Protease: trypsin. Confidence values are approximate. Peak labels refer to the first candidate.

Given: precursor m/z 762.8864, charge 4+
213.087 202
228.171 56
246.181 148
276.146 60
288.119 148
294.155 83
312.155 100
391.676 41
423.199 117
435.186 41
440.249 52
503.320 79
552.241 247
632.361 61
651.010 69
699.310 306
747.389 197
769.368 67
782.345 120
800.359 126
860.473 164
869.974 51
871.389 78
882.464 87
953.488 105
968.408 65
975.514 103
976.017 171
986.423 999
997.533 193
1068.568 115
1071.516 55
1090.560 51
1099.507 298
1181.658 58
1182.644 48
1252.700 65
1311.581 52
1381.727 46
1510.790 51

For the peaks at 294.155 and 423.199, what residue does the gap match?
Gap: 129.044 | Match: glutamate (E) | Residue mass: 129.043

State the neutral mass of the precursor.
It is 3047.516 Da, since (m/z − 1.00728) × 4 gives that value.

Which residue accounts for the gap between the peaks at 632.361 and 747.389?
The residue mass of aspartate (D) is 115.027, which matches the gap of 115.028.

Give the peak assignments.
246.181 y2 +VK | 503.320 y5 +SGI | 632.361 y6 +E | 747.389 y7 +D | 860.473 y8 +L | 997.533 y9 +H | 1068.568 y10 +A | 1181.658 y11 +L | 1252.700 y12 +A | 1381.727 y13 +E | 975.514 y18++ | 294.155 b3 +HGV | 423.199 b4 +E | 552.241 b5 +E | 699.310 b6 +F | 800.359 b7 +T | 871.389 b8 +A | 986.423 b9 +D | 1099.507 b10 +I | 1311.581 b12 +PD | 228.171 y2-H2O | 276.146 b3-H2O | 782.345 b7-H2O | 391.676 b7-H2O++ | 968.408 b9-H2O | 1071.516 a10 | 213.087 int. PD | 288.119 int. TAD | 312.155 int. PDV | 435.186 int. FTAD | 440.249 int. PDVK | 976.017 y18++ iso1 | 1182.644 y11 iso1

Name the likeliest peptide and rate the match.
HGVEEFTADIPDVKEEALAHLDESGIVK
Confidence: 0.99

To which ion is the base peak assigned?
That peak, m/z 986.423, is b9: the first 9 residues (HGVEEFTAD), charge 1+.

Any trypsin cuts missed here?
Cleavage did not occur after K14; the total is 1.